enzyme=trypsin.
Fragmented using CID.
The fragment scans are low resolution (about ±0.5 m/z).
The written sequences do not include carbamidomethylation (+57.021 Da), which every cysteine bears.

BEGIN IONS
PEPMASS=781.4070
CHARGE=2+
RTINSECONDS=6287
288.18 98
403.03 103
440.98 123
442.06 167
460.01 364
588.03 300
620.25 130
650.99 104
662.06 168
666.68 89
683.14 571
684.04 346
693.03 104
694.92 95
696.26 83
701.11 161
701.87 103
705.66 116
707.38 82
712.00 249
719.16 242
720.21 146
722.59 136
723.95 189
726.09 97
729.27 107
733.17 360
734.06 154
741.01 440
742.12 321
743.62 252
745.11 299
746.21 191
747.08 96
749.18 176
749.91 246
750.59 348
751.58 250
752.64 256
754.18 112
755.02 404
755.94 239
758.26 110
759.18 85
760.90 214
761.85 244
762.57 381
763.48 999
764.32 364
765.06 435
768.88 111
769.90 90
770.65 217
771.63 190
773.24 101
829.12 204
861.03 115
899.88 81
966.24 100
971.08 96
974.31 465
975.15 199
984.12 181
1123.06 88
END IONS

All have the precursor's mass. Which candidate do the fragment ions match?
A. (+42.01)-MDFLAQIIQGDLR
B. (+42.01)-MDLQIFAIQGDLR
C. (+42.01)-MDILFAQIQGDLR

Answer: C
Matched ions (b and y): 9 for A, 8 for B and 11 for C.

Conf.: very high, 99%
Fragment ions: y2 (288.18); y3 (403.03); y4 (460.01); y5 (588.03); b5 (662.06); y12 2+ (694.92); y6 (701.11); b6 (733.17); b6 isotope (734.06); y7 (829.12); b8 (974.31); b8 isotope (975.15)